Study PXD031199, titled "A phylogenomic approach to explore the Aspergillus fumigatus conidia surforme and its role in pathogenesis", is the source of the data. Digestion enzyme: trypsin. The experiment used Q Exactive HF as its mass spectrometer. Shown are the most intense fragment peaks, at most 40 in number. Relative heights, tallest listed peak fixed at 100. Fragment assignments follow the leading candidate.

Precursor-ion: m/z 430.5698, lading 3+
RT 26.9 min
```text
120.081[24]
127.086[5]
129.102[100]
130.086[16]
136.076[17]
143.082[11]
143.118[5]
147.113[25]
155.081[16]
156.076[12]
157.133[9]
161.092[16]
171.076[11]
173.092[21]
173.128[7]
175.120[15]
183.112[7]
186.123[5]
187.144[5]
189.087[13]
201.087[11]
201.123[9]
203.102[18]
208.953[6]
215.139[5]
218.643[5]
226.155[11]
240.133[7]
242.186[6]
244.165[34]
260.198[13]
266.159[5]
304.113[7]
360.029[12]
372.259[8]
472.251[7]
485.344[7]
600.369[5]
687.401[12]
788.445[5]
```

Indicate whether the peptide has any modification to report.
No reportable modification.

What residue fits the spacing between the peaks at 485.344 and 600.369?
Gap: 115.025 | Match: aspartate (D) | Residue mass: 115.027

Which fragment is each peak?
mz,ion
129.102,y1-H2O
244.165,y2
147.113,y1
173.092,a2
130.086,y1-NH3
687.401,y6
226.155,y2-H2O
201.087,b2
372.259,y3
485.344,y4
304.113,int(TSD)
788.445,y7
600.369,y5

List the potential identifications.
* EAITSTSDIKPK, 0.99

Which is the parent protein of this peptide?
Uncharacterized protein (IFM46972_09234, A0A8H3PD90, Aspergillus udagawae), residues 16 to 27; it is shared, with other genes numbering 5.

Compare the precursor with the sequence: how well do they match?
The m/z should be 430.5698 in theory, so the error is +0.1 ppm.